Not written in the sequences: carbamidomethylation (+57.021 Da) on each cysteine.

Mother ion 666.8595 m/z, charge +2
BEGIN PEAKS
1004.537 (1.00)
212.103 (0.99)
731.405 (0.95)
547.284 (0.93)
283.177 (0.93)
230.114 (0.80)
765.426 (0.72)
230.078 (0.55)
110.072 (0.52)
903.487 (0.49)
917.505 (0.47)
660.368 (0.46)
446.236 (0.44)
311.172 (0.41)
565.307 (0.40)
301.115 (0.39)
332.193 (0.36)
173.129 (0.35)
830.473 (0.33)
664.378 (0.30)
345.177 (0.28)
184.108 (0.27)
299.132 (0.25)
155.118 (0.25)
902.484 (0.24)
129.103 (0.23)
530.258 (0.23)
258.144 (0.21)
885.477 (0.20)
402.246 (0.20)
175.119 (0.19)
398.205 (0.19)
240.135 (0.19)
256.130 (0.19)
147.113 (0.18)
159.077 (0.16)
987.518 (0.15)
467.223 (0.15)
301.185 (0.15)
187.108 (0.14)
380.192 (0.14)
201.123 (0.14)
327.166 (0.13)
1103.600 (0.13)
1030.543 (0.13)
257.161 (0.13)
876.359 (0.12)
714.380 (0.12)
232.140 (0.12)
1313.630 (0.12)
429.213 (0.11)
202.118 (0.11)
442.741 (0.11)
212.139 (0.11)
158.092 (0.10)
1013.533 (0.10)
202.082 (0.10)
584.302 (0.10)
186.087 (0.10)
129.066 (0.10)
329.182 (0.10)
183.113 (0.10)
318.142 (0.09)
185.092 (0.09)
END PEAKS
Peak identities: y1 (147.113) | y3 (332.193) | y4 (446.236) | y5 (547.284) | y6 (660.368) | y7 (731.405) | y8 (830.473) | y9 (917.505) | y10 (1004.537) | y11 (1103.600) | b2 (129.066) | b3 (230.114) | b4 (329.182) | y1-H2O (129.103) | y2-H2O (257.161) | y2-NH3 (258.144) | y4-NH3 (429.213) | y5-NH3 (530.258) | y7-NH3 (714.380) | y10-NH3 (987.518) | b3-H2O (212.103) | b4-H2O (311.172) | b5-H2O (398.205) | b7-H2O (584.302) | a3 (202.118) | a4 (301.185) | int. GQ-CO (158.092) | int. GT (159.077) | int. TV-CO (173.129) | int. TV-H2O (183.113) | int. GQ (186.087) | int. VS (187.108) | int. TV (201.123) | int. GTVS (345.177)
Best candidate: AGTVSSVAITNGQK
Confidence: very strong, 99%
Close rivals: none in contention
Chemical formula: C55H97N17O21; Precursor error: -0.0 ppm; Explained intensity: 58%; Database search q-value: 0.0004; Precursor neutral mass: 1331.704 Da; Order not fixed by the main ion series: A1-G2, G12-Q13

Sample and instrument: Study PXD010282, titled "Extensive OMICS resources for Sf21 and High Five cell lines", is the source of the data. The study's record names Spodoptera frugiperda and Trichoplusia ni. The sample: strain: Sf21; material: cells; extract: tryptic peptides, high pH reversed-phase prefractionated; method: MaxQuant Andromeda peak list, HCD FTMS. The digesting enzyme was trypsin. Fragment peaks have been charge-reduced to 1+ wherever their charge could be determined.